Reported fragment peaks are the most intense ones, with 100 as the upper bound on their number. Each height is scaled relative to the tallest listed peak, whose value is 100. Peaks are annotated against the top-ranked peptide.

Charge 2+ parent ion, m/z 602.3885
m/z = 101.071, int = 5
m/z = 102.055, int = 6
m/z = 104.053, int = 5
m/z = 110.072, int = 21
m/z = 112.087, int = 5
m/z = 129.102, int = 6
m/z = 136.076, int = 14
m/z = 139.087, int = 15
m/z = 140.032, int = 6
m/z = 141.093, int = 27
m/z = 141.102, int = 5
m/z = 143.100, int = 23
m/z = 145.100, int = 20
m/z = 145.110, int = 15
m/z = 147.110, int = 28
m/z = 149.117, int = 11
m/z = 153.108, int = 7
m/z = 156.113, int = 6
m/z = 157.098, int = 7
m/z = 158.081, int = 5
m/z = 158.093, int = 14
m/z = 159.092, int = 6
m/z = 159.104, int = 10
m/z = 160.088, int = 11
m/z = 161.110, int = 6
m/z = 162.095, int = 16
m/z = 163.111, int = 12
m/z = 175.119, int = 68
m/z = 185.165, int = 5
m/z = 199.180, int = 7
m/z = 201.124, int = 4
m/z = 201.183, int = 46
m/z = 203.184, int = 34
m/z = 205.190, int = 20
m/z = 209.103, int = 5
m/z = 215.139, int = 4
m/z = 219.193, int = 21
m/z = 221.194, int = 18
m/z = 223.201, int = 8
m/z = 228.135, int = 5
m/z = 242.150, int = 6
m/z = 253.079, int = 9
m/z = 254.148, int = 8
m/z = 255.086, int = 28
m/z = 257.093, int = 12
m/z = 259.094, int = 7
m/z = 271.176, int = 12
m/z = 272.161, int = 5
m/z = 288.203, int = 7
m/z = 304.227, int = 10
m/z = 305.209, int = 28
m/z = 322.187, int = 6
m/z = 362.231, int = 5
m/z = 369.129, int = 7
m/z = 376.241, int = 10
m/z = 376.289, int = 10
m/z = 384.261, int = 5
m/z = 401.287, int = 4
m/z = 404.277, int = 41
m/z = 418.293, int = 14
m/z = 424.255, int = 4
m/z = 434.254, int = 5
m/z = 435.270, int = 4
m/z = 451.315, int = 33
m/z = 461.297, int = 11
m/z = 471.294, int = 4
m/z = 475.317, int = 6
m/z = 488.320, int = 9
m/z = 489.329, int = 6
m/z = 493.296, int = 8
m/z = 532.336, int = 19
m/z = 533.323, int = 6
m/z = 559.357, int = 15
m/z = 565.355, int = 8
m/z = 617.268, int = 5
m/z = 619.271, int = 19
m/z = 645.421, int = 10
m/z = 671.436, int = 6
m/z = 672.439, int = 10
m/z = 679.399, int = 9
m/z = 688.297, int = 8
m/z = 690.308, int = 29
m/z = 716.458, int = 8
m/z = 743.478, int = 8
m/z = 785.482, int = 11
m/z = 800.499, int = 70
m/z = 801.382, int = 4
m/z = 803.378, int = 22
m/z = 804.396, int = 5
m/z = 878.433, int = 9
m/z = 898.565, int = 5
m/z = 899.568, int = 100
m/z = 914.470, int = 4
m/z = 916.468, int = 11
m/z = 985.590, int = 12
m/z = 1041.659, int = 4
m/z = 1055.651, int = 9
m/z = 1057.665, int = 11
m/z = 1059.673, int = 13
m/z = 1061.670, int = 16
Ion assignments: y1 at 175.119 | y2 at 288.203 | y3 at 401.287 | y4 at 488.320 | y5 at 559.357 | y6 at 672.439 | y7 at 743.478 | y8 at 800.499 | b1 at 404.277 | b2 at 461.297 | b3 at 532.336 | b4 at 645.421 | b5 at 716.458 | y1-17 at 158.093 | y2-17 at 271.176 | y3-17 at 384.261 | y4-17 at 471.294 | b6-18 at 785.482 | b7-18 at 898.565 | a1 at 376.289 | GAL internal at 242.150 | LAS-18 internal at 254.148 | LAS internal at 272.161 | immonium R-17 at 112.087
Candidates, best first:
#1 (itraq8)-VGALASLIR, probability 99%
Molecular formula: C47[13C]7H98N15[15N]O14
Share of listed intensity explained: 27%
Backbone bonds with an ion: 8 of 8
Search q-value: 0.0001
From protein: Carboxypeptidase Q (CPQ, Q9Y646)
Residues: 197-205
Organism: Homo sapiens
Measured neutral mass: 1202.762 Da

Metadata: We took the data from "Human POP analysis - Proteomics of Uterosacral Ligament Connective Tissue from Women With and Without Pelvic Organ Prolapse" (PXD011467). The material is from Homo sapiens. Sample conditions: material: uterosacral ligament connective tissue. enzyme=trypsin. Analysis was carried out on Q Exactive.